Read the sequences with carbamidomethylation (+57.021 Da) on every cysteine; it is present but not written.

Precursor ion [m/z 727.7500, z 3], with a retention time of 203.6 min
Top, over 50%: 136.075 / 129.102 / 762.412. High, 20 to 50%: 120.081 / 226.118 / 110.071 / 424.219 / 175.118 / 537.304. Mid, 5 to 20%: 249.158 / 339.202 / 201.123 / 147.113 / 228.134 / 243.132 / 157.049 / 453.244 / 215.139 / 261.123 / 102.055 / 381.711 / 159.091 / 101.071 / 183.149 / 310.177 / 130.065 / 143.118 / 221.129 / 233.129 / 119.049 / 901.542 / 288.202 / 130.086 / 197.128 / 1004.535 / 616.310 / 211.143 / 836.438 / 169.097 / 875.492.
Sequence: LYKVGLGLGYLELPQINYK
Posterior probability: 90%
Molecular formula: C105H165N23O27 | Monoisotopic mass: 2180.2245 Da | Matched intensity: 57% | Bond coverage: 8 of 18 | Source protein: Protein flightless-1 homolog (FLII, Q13045) | Protein's organism: Homo sapiens | Precursor neutral mass: 2180.228 Da | Order taken from the database: L1-G9, Y10-L11, P14-Q15
Fragment assignments:
101.071 → immonium Q
102.055 → immonium E
129.102 → y1-H2O
130.086 → y1-NH3
136.075 → immonium Y
147.113 → y1
228.134 → internal GLG
249.158 → a2
310.177 → y2
339.202 → internal LPQ
381.711 → y6^2+
424.219 → y3
453.244 → internal PQIN
537.304 → y4
616.310 → internal PQINY
762.412 → y6
875.492 → y7
901.542 → b9
1004.535 → y8

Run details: This one is from Homo sapiens. Sample conditions: material: primary fibroblasts; treatment: interleukin 1-beta; extract: cytoplasmic fraction; method: Q Exactive, data-dependent, label-free. The enzyme used for digestion was trypsin. Fragmentation by HCD.